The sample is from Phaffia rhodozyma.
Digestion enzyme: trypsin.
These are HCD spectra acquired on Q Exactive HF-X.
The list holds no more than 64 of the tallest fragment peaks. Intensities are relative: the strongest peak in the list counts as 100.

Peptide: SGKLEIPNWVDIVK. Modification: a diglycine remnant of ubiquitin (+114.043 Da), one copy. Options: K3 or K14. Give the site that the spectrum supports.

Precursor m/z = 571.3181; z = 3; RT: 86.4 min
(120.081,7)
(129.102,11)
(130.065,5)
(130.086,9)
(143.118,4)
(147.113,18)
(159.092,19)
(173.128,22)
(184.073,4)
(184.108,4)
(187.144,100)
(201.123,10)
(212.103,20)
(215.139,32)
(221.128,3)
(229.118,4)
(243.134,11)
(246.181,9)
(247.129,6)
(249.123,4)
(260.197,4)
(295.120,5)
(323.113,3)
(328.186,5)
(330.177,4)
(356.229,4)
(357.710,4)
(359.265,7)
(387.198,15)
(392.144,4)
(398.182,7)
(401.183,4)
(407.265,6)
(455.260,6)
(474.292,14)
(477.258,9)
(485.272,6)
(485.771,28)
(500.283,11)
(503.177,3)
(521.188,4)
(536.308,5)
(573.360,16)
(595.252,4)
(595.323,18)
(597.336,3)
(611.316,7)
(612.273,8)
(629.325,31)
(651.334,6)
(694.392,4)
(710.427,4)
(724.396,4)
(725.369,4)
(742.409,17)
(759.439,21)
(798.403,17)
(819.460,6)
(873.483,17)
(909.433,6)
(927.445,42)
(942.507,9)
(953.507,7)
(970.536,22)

Looking at y_8++ at 485.771, b_5+ at 629.325 and y_8+ at 970.536, the match is with K3, not with K14. The modified residue is K3: SGK[+114.0429]LEIPNWVDIVK.

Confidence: firm
Ions assigned: 629.33 = b_5+ | 485.77 = y_8++ | 970.54 = y_8+ | 759.44 = y_6+ | 159.09 = immonium W | 147.11 = y_1+ | 742.41 = b_6+ | 873.48 = y_7+ | 573.36 = y_5+ | 387.20 = b_3+ | 474.29 = y_4+ | 129.10 = y_1-H2O+ | 500.28 = b_4+ | 246.18 = y_2+ | 477.26 = b_8++ | 130.09 = y_1-NH3+ | 612.27 = int PNWVD | 611.32 = b_5-H2O+ | 953.51 = b_8+ | 398.18 = int PNW | 359.27 = y_3+ | 485.27 = int K[+114.0429]LE | 328.19 = int VDI | 724.40 = b_6-H2O+ | 401.18 = int WVD
Likely also present: TLEFDEFLK/2 at m/z 571.29, with 215.14 = b_2+ | 260.20 = y_2+ | 407.27 = y_3+ | 536.31 = y_4+ | 651.33 = y_5+ | 798.40 = y_6+ | 927.45 = y_7+